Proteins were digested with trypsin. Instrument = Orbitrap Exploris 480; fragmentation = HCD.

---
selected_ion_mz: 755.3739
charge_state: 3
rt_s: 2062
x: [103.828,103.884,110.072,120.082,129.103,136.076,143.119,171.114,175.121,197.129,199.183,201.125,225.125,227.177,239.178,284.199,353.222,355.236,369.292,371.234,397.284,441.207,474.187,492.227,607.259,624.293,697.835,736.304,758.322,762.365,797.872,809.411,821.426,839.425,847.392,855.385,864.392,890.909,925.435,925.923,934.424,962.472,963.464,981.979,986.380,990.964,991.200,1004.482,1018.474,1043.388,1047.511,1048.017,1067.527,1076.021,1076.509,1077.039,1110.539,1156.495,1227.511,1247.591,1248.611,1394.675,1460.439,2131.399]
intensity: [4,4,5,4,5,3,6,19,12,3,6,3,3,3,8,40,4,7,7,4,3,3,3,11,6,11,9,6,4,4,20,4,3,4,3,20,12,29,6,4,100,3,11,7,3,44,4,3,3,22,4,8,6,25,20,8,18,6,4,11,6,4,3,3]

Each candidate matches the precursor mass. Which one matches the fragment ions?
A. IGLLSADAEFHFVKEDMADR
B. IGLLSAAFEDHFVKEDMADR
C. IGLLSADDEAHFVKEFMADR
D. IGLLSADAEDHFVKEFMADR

Answer A: IGLLSADAEFHFVKEDMADR. Series b and y, matched ions: 22 for A, 18 for B, 12 for C and 15 for D.

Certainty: secure, 99%
Peak identities: Imm-H at 110.072, Imm-F at 120.082, a2 at 143.119, b2 at 171.114, y1 at 175.121, internal LL-28 at 199.183, internal LS at 201.125, internal LL at 227.177, b3 at 284.199, internal GLLS at 371.234, b4 at 397.284, y4 at 492.227, y5 at 607.259, y10^2+ at 624.293, y11^2+ at 697.835, y6 at 736.304, y12^2+ at 762.365, y13^2+ at 797.872, y14^2+ at 855.385, y7 at 864.392, y15^2+ at 890.909, y16-17^2+ at 925.923, y16^2+ at 934.424, y8 at 963.464, y17^2+ at 990.964, y18^2+ at 1047.511, y18^2+ M+1 at 1048.017, y19^2+ at 1076.021, y9 at 1110.539, y10 at 1247.591, y11 at 1394.675